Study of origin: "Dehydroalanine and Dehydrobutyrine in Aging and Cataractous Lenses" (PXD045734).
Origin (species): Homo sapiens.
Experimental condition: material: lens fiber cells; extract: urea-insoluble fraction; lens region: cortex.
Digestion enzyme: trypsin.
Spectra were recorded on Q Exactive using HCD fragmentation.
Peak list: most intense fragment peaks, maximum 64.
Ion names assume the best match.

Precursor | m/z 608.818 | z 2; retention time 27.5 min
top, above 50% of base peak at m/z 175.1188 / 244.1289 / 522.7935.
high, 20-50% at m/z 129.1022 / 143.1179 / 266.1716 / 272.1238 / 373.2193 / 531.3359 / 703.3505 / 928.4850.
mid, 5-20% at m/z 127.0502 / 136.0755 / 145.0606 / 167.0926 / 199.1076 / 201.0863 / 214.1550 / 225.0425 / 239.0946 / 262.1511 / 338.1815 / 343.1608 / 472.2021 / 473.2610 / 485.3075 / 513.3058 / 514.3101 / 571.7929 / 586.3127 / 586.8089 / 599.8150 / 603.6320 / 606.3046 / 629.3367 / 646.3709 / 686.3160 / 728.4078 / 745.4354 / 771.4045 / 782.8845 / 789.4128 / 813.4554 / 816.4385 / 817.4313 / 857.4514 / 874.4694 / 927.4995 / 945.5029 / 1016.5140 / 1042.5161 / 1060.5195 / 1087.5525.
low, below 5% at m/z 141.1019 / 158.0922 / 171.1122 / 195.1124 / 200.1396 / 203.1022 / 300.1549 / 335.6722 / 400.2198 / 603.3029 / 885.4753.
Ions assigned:
m/z 175.1188: y1 +R
m/z 531.3359: y4 +TVR
m/z 745.4354: y6 +VD
m/z 373.2193: y6++
m/z 874.4694: y7 +E
m/z 945.5029: y8 +A
m/z 473.2610: y8++
m/z 522.7935: y9++ +V
m/z 272.1238: b2 +[Carbamidomethyl]-DV
m/z 343.1608: b3 +A
m/z 472.2021: b4 +E
m/z 1042.5161: b9
m/z 158.0922: y1-NH3
m/z 514.3101: y4-NH3
m/z 629.3367: y5-NH3
m/z 728.4078: y6-NH3
m/z 857.4514: y7-NH3
m/z 927.4995: y8-H2O
m/z 928.4850: y8-NH3
m/z 145.0606: a1
m/z 244.1289: a2
m/z 599.8150: precursor-H2O++
m/z 143.1179: int. VA-CO
m/z 171.1122: int. VA
m/z 201.0863: int. AE
m/z 300.1549: int. VAE
Peptide call: [Carbamidomethyl]-DVAEVDTVRR
Confidence in the match: 0.80
Lower-ranked matches: D[Carbamidomethyl]VAEVDTVRR (0.05)
The peaks do not settle the modification site.
Source protein: Plectin (PLEC, Q15149)
Location: 3146-3155
Observed mass: 1215.621 Da